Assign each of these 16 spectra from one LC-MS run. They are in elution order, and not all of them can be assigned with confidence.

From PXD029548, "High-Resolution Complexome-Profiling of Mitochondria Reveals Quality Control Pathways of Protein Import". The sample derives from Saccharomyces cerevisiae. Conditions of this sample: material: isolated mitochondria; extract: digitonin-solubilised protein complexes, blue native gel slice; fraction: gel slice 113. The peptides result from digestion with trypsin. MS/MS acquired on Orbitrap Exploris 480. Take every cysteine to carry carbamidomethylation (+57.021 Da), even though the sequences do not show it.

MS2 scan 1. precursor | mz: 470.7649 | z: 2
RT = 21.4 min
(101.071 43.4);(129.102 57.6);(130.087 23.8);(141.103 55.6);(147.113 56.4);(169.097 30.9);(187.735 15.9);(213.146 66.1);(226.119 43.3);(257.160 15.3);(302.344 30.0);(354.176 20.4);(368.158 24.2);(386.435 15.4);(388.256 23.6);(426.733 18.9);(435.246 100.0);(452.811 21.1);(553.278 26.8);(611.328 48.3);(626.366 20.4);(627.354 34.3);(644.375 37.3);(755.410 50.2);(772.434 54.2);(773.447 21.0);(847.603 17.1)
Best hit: APQQQLQK (prob. 0.99)
Precursor error: +1.6 ppm
Ions assigned:
147.113	y1
388.256	y3
644.375	y5
772.434	y6
435.246	y7²⁺
169.097	b2
553.278	b5
129.102	y1-H2O
130.087	y1-NH3
257.160	y2-H2O
627.354	y5-NH3
755.410	y6-NH3
426.733	y7-NH3²⁺
141.103	a2
226.119	int. PQ
354.176	int. PQQ
101.071	Imm-Q

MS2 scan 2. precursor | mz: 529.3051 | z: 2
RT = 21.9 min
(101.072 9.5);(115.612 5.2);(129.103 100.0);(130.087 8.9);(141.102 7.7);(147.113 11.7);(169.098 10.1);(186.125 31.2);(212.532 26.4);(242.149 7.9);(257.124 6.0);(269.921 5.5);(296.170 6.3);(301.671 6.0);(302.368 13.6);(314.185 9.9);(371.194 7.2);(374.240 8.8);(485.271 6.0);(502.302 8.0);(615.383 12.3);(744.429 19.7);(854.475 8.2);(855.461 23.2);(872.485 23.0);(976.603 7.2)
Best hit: GKQELQQVK (prob. 0.99)
Precursor error: +2.7 ppm
Ions assigned:
147.113	y1
374.240	y3
502.302	y4
615.383	y5
744.429	y6
872.485	y7
186.125	b2
314.185	b3
129.103	y1-H2O
130.087	y1-NH3
485.271	y4-NH3
854.475	y7-H2O
855.461	y7-NH3
169.098	b2-NH3
296.170	b3-H2O
257.124	int. QQ
371.194	int. QEL
101.072	Imm-Q

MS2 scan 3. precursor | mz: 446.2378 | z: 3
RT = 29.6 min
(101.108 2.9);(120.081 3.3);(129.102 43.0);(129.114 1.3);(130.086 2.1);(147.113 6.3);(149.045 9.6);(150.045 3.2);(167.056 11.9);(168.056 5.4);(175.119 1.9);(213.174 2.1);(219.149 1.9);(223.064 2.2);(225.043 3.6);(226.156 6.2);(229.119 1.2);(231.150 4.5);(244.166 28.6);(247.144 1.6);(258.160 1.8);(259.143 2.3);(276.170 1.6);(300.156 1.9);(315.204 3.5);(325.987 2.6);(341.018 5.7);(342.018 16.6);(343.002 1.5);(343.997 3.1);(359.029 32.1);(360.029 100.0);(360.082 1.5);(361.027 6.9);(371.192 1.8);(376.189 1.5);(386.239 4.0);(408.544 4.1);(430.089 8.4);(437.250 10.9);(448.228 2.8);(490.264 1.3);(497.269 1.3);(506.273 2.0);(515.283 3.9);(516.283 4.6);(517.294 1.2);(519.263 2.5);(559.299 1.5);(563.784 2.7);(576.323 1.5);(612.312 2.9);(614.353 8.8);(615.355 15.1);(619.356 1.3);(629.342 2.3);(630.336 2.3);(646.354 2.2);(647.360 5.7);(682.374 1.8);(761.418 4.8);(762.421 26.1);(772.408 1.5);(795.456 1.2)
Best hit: IPDSELQNHKR (prob. 0.90)
Precursor error: +1.5 ppm
Ions assigned:
175.119	y1
682.374	y5
795.456	y6
506.273	y8²⁺
563.784	y9²⁺
376.189	y9³⁺
612.312	y10²⁺
408.544	y10³⁺
497.269	y8-H2O²⁺
101.108	Imm-K
129.114	Imm-R
Likely also present: KFVEAAPK, charge 2, m/z 445.26; its peaks: y1 147.113, y2 244.166, b2 276.170, y3 315.204, y4 386.239, y5 515.283, y6 614.353, b6 646.354, y7 761.418

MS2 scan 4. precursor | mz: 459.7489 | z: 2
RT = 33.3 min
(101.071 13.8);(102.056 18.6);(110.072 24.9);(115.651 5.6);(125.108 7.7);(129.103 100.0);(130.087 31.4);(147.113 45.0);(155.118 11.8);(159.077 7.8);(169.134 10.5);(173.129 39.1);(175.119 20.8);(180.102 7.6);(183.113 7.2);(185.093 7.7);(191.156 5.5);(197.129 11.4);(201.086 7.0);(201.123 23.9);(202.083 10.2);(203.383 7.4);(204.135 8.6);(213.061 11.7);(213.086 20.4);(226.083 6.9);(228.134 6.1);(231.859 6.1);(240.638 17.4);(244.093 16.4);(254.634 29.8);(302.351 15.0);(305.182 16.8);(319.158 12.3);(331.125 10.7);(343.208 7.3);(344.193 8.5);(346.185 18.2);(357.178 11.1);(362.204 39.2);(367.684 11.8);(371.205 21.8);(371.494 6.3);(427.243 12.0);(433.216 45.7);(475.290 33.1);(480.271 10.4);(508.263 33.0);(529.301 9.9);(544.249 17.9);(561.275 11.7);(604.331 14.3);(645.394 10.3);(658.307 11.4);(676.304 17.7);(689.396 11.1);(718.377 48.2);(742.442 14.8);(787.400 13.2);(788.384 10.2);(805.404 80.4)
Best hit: LSNELGTGK (prob. 0.99)
Precursor error: +1.6 ppm
Ions assigned:
147.113	y1
204.135	y2
305.182	y3
362.204	y4
475.290	y5
604.331	y6
718.377	y7
805.404	y8
201.123	b2
129.103	y1-H2O
130.087	y1-NH3
344.193	y4-H2O
787.400	y8-H2O
788.384	y8-NH3
183.113	b2-H2O
173.129	a2
331.125	int. SNE
357.178	int. NEL
102.056	Imm-E
Likely also present: LKAELM[Oxidation]DQSGNR, charge 3, m/z 459.90; its peaks: y1 175.119, y3 346.185, y4 433.216, y5 561.275, y6 676.304

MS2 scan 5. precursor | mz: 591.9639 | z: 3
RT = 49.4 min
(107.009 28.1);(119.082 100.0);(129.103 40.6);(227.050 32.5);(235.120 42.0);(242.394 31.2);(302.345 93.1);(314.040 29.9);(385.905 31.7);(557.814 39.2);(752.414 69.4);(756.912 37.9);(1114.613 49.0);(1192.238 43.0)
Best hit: TCPETAPHKPYVAFR (prob. 0.60)
Ions assigned:
752.414	y6
1114.613	y9
557.814	y9²⁺
756.912	y13²⁺

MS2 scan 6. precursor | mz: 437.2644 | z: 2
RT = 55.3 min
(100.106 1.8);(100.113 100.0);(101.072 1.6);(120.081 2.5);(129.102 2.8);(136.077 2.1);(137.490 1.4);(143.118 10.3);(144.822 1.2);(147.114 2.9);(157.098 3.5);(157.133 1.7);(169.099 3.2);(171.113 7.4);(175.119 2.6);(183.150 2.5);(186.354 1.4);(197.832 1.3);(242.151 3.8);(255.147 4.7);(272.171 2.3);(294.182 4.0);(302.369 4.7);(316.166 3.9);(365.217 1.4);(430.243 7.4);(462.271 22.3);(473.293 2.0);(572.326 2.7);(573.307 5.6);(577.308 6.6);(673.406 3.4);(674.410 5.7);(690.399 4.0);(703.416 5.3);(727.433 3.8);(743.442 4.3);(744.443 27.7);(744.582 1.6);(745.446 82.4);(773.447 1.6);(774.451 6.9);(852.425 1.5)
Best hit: VAIQPAFK (prob. 0.99)
Precursor error: +2.6 ppm
Ions assigned:
147.114	y1
294.182	y2
365.217	y3
462.271	y4
703.416	y6
774.451	y7
171.113	b2
129.102	y1-H2O
573.307	y5-NH3
143.118	a2
101.072	Imm-Q
120.081	Imm-F

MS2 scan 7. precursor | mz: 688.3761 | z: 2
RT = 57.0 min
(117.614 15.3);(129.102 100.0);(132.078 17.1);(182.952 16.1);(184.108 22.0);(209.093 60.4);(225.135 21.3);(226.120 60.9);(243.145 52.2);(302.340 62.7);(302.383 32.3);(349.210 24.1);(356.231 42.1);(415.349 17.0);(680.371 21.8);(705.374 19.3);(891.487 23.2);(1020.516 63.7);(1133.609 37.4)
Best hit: NKIESVLNETTK (prob. 0.90)
Precursor error: +1.6 ppm
Ions assigned:
349.210	y3
705.374	y6
891.487	y8
1020.516	y9
1133.609	y10
243.145	b2
356.231	b3
129.102	y1-H2O
225.135	b2-H2O
226.120	b2-NH3

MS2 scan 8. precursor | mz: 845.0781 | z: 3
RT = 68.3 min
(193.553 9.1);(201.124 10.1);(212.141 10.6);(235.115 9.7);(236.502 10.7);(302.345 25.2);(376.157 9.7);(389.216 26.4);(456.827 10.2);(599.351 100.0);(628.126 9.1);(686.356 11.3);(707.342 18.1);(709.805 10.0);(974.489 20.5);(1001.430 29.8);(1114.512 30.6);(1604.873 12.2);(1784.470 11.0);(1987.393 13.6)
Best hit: DLDDRGNSAGLTSGTVEM[Oxidation]VPINQK (prob. 0.60)
Ions assigned:
389.216	y3
599.351	y5
974.489	y8
1001.430	b10
1114.512	b11
201.124	a2
376.157	int. VEM[Oxidation]

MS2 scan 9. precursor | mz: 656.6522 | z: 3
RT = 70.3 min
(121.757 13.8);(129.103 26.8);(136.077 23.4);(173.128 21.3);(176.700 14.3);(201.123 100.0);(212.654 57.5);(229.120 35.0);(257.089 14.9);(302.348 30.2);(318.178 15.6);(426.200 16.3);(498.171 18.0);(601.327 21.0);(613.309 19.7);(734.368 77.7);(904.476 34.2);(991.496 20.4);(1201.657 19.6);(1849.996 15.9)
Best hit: DINYTCPLSGIPTHHSR (prob. 0.90)
Precursor error: +1.4 ppm
Ions assigned:
734.368	y6
904.476	y8
991.496	y9
1201.657	y11
601.327	y11²⁺
229.120	b2
201.123	a2
136.077	Imm-Y

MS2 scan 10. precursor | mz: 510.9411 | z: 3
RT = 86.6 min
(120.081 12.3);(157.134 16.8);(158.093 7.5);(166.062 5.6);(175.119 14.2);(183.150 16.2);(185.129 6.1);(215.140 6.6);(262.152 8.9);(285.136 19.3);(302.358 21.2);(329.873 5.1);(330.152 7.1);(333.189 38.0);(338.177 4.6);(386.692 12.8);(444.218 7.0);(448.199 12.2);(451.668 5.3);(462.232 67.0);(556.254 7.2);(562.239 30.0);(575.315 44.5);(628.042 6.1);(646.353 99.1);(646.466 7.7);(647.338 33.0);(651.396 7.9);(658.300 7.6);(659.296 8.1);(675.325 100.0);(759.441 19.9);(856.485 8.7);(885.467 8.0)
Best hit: FHYNLPIALEASR (prob. 0.99)
Precursor error: +1.6 ppm
Ions assigned:
175.119	y1
262.152	y2
333.189	y3
462.232	y4
575.315	y5
646.353	y6
759.441	y7
856.485	y8
285.136	b2
448.199	b3
562.239	b4
675.325	b5
386.692	b6²⁺
885.467	b7
158.093	y1-NH3
444.218	y4-H2O
658.300	b5-NH3
157.134	int. IA-CO
185.129	int. IA
120.081	Imm-F

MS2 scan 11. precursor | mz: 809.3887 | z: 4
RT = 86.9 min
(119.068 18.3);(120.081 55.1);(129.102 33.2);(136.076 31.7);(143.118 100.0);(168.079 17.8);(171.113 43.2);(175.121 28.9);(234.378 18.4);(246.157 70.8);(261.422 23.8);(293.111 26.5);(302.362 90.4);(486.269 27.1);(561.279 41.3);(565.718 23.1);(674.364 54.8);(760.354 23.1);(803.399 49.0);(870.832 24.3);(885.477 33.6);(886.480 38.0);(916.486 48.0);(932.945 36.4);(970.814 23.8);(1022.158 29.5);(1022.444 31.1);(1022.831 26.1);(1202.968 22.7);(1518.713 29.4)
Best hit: AVAQLNHCNSFQFAKDDDEKLELWEAR (prob. 0.90)
Precursor error: +1.8 ppm
Ions assigned:
175.121	y1
246.157	y2
561.279	y4
674.364	y5
803.399	y6
916.486	y7
1518.713	y12
932.945	y15²⁺
1022.158	y25³⁺
171.113	b2
1022.444	b18-H2O²⁺
143.118	a2
120.081	Imm-F

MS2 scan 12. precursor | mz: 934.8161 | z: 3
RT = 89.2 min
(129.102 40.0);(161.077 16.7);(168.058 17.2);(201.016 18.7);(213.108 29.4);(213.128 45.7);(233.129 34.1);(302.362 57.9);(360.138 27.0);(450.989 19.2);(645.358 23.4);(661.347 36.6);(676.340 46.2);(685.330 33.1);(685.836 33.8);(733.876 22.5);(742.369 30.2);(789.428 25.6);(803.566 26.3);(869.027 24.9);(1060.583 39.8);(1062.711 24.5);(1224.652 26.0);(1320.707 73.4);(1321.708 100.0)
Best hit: TKHEDGKITEETIPYGTLIWATGNK (prob. 0.60)
Ions assigned:
676.340	y6
789.428	y7
1060.583	y10
1320.707	y12
685.330	b12²⁺
129.102	y1-H2O
360.138	int. TEE
685.836	b12²⁺ M+1
1321.708	y12 M+1

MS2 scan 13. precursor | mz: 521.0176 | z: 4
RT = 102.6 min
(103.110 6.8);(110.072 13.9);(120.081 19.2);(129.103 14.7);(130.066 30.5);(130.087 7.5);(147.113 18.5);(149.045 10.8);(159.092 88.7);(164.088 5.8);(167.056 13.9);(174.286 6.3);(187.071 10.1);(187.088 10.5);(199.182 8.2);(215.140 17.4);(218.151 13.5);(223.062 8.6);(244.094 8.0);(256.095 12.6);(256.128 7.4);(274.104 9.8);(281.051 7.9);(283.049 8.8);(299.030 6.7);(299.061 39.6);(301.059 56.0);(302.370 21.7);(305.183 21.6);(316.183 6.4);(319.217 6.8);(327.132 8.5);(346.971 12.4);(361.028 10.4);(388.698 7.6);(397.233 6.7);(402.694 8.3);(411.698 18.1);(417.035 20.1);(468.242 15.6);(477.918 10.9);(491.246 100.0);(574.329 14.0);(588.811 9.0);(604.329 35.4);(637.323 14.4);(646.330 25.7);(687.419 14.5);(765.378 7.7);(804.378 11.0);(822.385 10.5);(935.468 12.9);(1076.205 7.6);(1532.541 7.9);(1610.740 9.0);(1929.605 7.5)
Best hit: ELFHSAHLIQDWLGESAK (prob. 0.99)
Precursor error: +1.7 ppm
Ions assigned:
147.113	y1
218.151	y2
305.183	y3
491.246	y5
604.329	y6
822.385	b7
411.698	b7²⁺
935.468	b8
468.242	b8²⁺
588.811	b10²⁺
646.330	b11²⁺
129.103	y1-H2O
130.087	y1-NH3
804.378	b7-H2O
402.694	b7-H2O²⁺
637.323	b11-H2O²⁺
215.140	a2
187.071	int. GE
244.094	int. QD
256.095	int. GES-H2O
274.104	int. GES
110.072	Imm-H
120.081	Imm-F
159.092	Imm-W

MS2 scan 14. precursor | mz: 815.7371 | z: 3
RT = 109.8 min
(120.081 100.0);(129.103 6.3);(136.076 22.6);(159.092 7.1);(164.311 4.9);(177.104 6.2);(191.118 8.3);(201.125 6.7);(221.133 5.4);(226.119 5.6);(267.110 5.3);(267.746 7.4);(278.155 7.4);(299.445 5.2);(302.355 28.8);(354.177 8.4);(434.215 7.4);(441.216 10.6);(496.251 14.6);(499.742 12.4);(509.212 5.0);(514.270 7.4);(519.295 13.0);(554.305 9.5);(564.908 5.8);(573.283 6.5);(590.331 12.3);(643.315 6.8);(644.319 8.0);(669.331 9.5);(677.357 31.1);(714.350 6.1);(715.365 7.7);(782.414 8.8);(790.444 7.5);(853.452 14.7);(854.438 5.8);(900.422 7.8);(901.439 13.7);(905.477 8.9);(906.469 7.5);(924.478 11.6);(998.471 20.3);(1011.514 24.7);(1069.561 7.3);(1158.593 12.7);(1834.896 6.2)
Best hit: AGPQAALM[Oxidation]GGAGFAAFSAAIDLYMK (prob. 0.99)
Precursor error: +1.1 ppm
Ions assigned:
278.155	y2
441.216	y3
554.305	y4
669.331	y5
782.414	y6
853.452	y7
924.478	y8
1011.514	y9
1158.593	y10
226.119	b3
354.177	b4
496.251	b6
998.471	b12
129.103	y1-H2O
906.469	y8-H2O
715.365	y13-H2O²⁺
120.081	Imm-F
136.076	Imm-Y

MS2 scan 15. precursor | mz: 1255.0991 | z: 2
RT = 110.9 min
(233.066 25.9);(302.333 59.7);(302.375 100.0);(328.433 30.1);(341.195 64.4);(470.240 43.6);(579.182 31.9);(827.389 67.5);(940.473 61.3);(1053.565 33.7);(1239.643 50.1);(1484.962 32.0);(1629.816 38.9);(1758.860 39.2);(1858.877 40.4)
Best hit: SSLSEFTEGGFQWIIEDIEHGK (prob. 0.90)
Precursor error: +1.1 ppm
Ions assigned:
341.195	y3
470.240	y4
827.389	y7
940.473	y8
1053.565	y9
1239.643	y10
1858.877	y16

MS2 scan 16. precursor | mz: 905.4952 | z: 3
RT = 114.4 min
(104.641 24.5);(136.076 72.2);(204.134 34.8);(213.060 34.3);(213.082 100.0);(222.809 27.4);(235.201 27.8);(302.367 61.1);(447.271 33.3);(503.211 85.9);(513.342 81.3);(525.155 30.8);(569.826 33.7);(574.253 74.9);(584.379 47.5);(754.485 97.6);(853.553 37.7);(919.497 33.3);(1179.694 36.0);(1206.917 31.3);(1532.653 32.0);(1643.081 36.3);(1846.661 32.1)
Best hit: [Gln->pyro-Glu]-QYDLAIELENKLDGIYVGIAPLVGK (prob. 0.90)
Precursor error: +2.2 ppm
Ions assigned:
204.134	y2
513.342	y5
584.379	y6
754.485	y8
853.553	y9
503.211	b4
574.253	b5
136.076	Imm-Y